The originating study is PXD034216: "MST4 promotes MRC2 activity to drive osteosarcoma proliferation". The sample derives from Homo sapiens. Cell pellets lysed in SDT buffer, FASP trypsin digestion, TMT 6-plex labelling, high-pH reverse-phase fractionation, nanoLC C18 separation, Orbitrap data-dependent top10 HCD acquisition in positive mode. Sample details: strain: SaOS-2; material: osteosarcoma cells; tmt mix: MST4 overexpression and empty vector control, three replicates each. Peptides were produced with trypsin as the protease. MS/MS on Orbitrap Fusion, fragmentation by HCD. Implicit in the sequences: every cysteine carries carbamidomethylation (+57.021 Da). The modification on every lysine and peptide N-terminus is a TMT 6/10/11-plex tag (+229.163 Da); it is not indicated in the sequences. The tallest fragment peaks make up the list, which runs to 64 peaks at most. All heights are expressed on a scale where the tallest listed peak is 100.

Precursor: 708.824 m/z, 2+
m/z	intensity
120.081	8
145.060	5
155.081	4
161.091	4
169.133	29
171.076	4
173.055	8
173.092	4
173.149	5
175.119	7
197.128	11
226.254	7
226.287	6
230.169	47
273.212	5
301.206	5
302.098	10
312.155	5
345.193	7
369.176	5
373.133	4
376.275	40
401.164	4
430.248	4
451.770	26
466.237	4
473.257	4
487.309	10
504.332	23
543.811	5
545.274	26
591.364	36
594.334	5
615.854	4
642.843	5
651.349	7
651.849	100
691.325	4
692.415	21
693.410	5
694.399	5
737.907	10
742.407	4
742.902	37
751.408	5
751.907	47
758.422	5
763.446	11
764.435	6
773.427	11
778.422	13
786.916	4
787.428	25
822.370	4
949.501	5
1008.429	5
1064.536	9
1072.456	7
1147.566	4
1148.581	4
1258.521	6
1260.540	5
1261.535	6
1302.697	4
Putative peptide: DQMSMEGFSR [0.90]
Modified residues: only the fixed ones
Formula: C55[13C]4H94N15[15N]O20S2
Theoretical neutral mass: 1415.6376 Da
Matched intensity: 13%
Source protein: 1-phosphatidylinositol 4,5-bisphosphate phosphodiesterase beta-3 (PLCB3, Q01970)
Protein's organism: Homo sapiens
Explained peaks:
230.169,intact tag
120.081,immonium F
345.193,b1
175.119,y1
1072.456,y9
1008.429,b7
473.257,b2
691.325,b4
466.237,y4
822.370,b5